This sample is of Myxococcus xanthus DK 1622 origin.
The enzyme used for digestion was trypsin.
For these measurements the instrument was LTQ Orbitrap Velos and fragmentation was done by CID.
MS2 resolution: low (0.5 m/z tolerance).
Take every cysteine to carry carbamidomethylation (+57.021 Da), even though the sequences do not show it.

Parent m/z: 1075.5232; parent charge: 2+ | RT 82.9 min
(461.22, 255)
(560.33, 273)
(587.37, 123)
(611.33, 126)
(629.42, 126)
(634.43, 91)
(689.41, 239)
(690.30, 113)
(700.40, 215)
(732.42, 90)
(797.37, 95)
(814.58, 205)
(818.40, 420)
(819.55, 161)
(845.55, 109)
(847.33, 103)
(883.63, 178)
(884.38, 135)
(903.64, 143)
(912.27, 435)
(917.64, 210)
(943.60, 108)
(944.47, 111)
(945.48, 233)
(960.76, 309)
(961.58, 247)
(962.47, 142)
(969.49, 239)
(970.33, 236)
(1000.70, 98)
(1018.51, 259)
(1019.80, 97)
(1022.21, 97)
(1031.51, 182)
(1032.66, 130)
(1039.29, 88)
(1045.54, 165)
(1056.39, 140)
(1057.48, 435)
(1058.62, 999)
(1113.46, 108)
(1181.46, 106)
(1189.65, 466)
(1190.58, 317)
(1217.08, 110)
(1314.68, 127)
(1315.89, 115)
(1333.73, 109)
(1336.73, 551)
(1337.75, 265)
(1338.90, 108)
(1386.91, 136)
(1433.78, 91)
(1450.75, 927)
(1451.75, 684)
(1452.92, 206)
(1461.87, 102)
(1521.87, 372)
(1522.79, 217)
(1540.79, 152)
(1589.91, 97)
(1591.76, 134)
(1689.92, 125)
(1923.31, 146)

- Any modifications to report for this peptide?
  No, none to report.

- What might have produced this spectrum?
  VIDGPFANFNGTVEEVNAEK
Confidence: almost certain

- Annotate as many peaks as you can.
  1058.62 -> b10-NH3 or y10-NH3, 1450.75 -> y13, 1451.75 -> y13 isotope, 1336.73 -> y12, 1189.65 -> y11, 912.27 -> y17++, 1057.48 -> b10-H2O, 818.40 -> y7, 1521.87 -> y14, 1190.58 -> y11 isotope, 560.33 -> y5, 1337.75 -> y12 isotope, 1018.51 -> y9, 461.22 -> y4, 961.58 -> b9, 969.49 -> y18++, 689.41 -> y6, 1522.79 -> y14 isotope, 700.40 -> b7, 917.64 -> y8, 814.58 -> b8, 883.63 -> y16++, 819.55 -> y7 isotope, 962.47 -> b9 isotope, 1314.68 -> b13-H2O, 611.33 -> b6-H2O, 629.42 -> b6, 1689.92 -> b16, 690.30 -> y6 isotope, 944.47 -> b9-NH3, 943.60 -> b9-H2O, 1461.87 -> b14, 797.37 -> b8-NH3, 1433.78 -> a14 or y13-NH3